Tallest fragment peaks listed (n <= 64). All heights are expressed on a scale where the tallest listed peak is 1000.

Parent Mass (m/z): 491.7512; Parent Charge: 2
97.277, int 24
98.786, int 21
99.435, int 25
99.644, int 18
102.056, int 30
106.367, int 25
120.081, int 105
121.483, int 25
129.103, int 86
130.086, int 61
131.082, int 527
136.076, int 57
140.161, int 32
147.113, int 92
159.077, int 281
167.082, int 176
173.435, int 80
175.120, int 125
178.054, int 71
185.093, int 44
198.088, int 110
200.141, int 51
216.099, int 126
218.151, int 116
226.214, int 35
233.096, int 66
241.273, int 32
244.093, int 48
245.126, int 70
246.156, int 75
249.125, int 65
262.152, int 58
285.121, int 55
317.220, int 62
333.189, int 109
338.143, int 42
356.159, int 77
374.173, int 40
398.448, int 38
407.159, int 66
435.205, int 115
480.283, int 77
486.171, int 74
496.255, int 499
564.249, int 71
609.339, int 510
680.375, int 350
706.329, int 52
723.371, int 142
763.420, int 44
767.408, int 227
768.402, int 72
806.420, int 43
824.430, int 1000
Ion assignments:
ion	m/z
y1 +R	175.120
y2 +S	262.152
y3 +A	333.189
y4 +Y	496.255
y5 +L	609.339
y6 +A	680.375
y7 +S	767.408
y8 +G	824.430
b2 +SA	159.077
b3 +G	216.099
b5 +SA	374.173
y2-NH3	245.126
y8-H2O	806.420
b3-H2O	198.088
b4-H2O	285.121
b5-H2O	356.159
a2	131.082
imm Y	136.076
What it could be:
* SAGSALYASR	0.99
Chemical formula: C41H67N13O15
Theoretical neutral mass: 981.4880 Da
Error: -0.1 ppm
Bond coverage: 8 of 9
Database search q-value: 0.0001
Protein: Mannose-1-phosphate guanylyltransferase regulatory subunit alpha (GMPPA, Q96IJ6)
Residues: 250-259
Residues whose order the peaks leave open: S1-A2

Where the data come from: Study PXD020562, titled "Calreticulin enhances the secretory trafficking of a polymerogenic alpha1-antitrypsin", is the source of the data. Sample organism: Homo sapiens. Conditions of this sample: strain: Huh7.5; material: hepatoma cells; treatment: transfected with eYFP-ATZ; extract: GFP-Trap pull-down of eYFP-ATZ. Protease for the digest: trypsin. These are HCD spectra.